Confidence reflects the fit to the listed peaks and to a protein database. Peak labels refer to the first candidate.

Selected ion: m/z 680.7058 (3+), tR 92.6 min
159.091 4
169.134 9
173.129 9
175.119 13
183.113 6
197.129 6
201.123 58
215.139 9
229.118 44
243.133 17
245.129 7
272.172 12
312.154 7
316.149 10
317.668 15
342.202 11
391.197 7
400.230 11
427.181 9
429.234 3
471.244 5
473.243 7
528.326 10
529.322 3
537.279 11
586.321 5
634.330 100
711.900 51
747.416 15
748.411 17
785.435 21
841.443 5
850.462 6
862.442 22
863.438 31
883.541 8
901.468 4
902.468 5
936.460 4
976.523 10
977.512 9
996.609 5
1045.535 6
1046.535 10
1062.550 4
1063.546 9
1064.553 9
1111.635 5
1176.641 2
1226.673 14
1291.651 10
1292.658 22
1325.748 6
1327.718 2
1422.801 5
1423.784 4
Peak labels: y1 (175.119), y2 (272.172), y3 (400.230), y4 (528.326), y7 (883.541), y8 (996.609), y9 (1111.635), y10 (1226.673), y11 (1325.748), y12 (1422.801), y12++ (711.900), y13++ (785.435), b2 (229.118), b3 (342.202), b4 (471.244), y14-NH3++ (841.443), a2 (201.123), internal-PVD (312.154), internal-PVDD (427.181)
Assignment: DLIEFPVDDLELLKQPR
Assignment confidence: 99%
Next best: none found
Mods: none
Chemical formula: C93H150N22O29
Precursor mass error: +0.8 ppm
Intensity explained: 41%
Bond coverage: 13 of 16
From protein: Dedicator of cytokinesis protein 6 (Dock6, Q8VDR9)
Protein's organism: Mus musculus
Measured neutral mass: 2039.096 Da
Stretches of unproven order: D1-L2, E11-L13
Likely interfering peptide: KFDPFLDLSLDIPSQFR (3+, m/z 680.03): b3 (391.197), y4 (537.279), y5 (634.330), y6 (747.416), y7 (862.442), y9 (1062.550), b9 (1063.546), b11 (1291.651)

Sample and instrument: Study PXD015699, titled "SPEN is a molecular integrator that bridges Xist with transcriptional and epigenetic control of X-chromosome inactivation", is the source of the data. The sample was sourced from Mus musculus. Nuclear extracts from 50 million cells, sonication and Benzonase digestion, overnight GFP-trap magnetic agarose immunoprecipitation, five washes. Sample details: material: nuclear extract; extract: GFP-trap immunoprecipitate. The protein sample was treated with trypsin for digestion. The instrument was Q Exactive HF-X, and the fragmentation method was HCD.